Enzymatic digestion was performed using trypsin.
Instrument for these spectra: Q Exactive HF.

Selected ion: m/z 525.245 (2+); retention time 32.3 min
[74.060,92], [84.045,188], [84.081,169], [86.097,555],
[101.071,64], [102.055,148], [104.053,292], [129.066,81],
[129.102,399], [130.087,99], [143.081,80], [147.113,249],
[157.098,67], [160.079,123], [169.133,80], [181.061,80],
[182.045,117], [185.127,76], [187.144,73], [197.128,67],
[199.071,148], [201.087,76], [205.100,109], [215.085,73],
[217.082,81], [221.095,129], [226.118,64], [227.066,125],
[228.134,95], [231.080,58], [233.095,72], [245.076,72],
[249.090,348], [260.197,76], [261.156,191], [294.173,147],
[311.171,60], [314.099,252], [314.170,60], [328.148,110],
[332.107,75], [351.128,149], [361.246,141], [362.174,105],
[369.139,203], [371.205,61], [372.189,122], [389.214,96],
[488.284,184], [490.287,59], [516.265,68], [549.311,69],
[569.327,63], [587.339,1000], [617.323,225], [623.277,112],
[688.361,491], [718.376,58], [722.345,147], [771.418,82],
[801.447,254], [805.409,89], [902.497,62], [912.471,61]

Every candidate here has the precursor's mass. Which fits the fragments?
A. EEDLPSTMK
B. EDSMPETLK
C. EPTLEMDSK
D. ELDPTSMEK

Choice B, EDSMPETLK. For the b and y ions, the match counts are 1 for A, 10 for B, 3 for C and 1 for D.

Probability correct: 0.99
Labelled peaks: 74.060 imm(T); 84.045 imm(E-H2O); 84.081 imm(K-NH3); 86.097 imm(L/I); 102.055 a1; 104.053 imm(M); 129.102 y1-H2O; 130.087 y1-NH3; 147.113 y1; 217.082 a2; 227.066 b2-H2O; 245.076 b2; 260.197 y2; 294.173 y5^2; 314.099 b3-H2O; 328.148 int(PET); 332.107 b3; 361.246 y3; 490.287 y4; 569.327 y5-H2O; 587.339 y5; 718.376 y6; 805.409 y7